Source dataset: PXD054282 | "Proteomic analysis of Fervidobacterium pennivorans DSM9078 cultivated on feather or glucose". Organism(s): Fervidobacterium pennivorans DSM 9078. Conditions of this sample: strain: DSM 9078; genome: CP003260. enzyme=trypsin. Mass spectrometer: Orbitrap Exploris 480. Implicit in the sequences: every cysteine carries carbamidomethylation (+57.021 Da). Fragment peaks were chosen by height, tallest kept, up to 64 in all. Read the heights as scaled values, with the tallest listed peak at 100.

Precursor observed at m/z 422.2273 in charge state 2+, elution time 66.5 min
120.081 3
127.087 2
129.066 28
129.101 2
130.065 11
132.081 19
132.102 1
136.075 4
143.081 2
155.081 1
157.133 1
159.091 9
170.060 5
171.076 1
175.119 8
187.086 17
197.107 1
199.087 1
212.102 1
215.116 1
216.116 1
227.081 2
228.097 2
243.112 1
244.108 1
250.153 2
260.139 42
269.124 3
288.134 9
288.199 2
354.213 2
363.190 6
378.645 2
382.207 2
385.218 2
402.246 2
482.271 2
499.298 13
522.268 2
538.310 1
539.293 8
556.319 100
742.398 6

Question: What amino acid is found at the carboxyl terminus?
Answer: Arginine, R.

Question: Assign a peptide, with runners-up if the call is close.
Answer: TWGPNLR (confidence 99%)

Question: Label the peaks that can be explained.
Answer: 175.119 y1, 402.246 y3, 499.298 y4, 250.153 y4²⁺, 556.319 y5, 742.398 y6, 288.134 b2, 385.218 y3-NH3, 482.271 y4-NH3, 539.293 y5-NH3, 363.190 y6-NH3²⁺, 260.139 a2, 127.087 internal GP-CO, 155.081 internal GP, 212.102 internal PN, 244.108 internal WG, 269.124 internal GPN, 382.207 internal GPNL, 159.091 imm. W

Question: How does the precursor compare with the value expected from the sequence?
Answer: The mass error is +0.2 ppm, as the calculated m/z is 422.2272.

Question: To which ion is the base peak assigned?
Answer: At m/z 556.319: y5, corresponding to the last 5 residues (GPNLR), charge 1+.

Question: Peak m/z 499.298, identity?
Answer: That peak, m/z 499.298, is y4: the last 4 residues (PNLR), charge 1+.

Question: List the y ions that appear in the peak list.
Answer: y1, y3, y4, y5 and y6.